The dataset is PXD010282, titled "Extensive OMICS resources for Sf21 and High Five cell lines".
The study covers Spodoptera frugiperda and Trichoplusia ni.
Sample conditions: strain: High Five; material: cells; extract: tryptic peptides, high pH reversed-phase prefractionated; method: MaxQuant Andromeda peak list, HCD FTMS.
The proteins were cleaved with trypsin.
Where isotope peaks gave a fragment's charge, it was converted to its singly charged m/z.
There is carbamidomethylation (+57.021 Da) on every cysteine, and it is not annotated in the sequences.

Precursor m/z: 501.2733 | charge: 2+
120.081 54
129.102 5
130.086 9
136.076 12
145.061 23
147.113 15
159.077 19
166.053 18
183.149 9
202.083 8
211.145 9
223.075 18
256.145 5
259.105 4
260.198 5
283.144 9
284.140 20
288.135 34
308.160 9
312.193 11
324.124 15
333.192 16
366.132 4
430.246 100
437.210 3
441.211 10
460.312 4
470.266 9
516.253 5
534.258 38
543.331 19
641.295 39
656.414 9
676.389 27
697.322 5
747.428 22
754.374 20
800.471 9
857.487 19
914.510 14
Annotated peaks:
- y1-18, 129.102
- y1-17, 130.086
- b2, 145.061
- y1, 147.113
- b3, 202.083
- b4, 259.105
- y2, 333.192
- y3, 430.246
- b6-18, 441.211
- y4, 543.331
- y5, 656.414
- y7, 800.471
- y8, 857.487
- y9, 914.510
Best hit: SGGGSLLPWK (confidence 99%)
Modifications: none | Formula: C46H72N12O13 | Mass error: -2.1 ppm | Share of listed intensity explained: 38% | Cleavages seen: 9 of 9 | Residues whose order the peaks leave open: none